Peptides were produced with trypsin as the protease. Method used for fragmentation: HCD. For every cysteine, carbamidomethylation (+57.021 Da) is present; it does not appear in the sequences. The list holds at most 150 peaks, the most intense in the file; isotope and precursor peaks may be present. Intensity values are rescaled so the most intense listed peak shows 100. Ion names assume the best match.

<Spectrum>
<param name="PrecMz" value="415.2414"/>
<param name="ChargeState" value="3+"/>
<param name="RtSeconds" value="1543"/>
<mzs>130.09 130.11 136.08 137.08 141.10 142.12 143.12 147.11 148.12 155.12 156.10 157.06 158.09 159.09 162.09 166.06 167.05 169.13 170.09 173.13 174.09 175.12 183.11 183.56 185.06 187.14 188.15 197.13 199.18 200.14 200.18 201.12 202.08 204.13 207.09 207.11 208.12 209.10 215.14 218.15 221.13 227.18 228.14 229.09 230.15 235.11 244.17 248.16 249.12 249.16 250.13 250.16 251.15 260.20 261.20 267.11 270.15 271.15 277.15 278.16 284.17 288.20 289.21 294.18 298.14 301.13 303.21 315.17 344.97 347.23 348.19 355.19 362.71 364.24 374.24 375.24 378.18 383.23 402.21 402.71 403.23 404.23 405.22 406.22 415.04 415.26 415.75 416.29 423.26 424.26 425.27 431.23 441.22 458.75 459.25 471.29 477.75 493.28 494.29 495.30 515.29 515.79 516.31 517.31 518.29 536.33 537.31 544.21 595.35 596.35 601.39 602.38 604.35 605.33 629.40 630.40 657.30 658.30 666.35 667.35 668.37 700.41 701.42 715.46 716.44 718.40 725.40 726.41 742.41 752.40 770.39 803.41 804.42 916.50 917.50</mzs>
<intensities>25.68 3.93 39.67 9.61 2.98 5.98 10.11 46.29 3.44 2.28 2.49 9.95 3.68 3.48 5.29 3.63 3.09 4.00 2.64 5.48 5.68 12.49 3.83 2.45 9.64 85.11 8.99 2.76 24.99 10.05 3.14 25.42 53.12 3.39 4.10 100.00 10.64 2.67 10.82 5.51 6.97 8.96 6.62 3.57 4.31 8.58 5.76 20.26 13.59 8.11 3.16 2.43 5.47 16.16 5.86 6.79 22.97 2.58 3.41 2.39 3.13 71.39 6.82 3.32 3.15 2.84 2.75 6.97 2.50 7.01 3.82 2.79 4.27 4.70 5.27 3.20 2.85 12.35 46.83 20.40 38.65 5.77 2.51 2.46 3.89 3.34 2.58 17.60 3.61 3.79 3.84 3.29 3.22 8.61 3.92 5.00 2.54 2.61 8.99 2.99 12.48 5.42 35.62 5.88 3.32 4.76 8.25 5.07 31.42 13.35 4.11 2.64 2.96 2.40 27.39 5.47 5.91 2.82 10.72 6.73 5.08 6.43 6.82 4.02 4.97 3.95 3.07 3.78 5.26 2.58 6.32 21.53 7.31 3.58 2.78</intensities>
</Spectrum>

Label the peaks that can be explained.
147.11 (y1 +K) | 260.20 (y2 +L) | 374.24 (y3 +N) | 666.35 (y5 +EY) | 803.41 (y6 +H) | 402.21 (y6^2) | 916.50 (y7 +I) | 458.75 (y7^2) | 515.29 (y8^2 +L) | 215.14 (b2 +TI) | 130.09 (y1-NH3) | 197.13 (b2-H2O) | 187.14 (a2) | 364.24 (LIH internal) | 544.21 (HEYN internal) | 136.08 (immonium Y) | 137.08 (immonium Y+i) | 148.12 (y1+i) | 188.15 (a2+i) | 261.20 (y2+i) | 402.71 (y6^2+i) | 459.25 (y7^2+i) | 515.79 (y8^2+i) | 667.35 (y5+i) | 917.50 (y7+i)

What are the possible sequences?
TILIHEYNLK
Est. probability: 99%
Probable co-eluting peptide: SNIIDLR [z=2] - 175.12 (y1) | 202.08 (b2) | 288.20 (y2) | 315.17 (b3) | 403.23 (y3) | 516.31 (y4) | 629.40 (y5)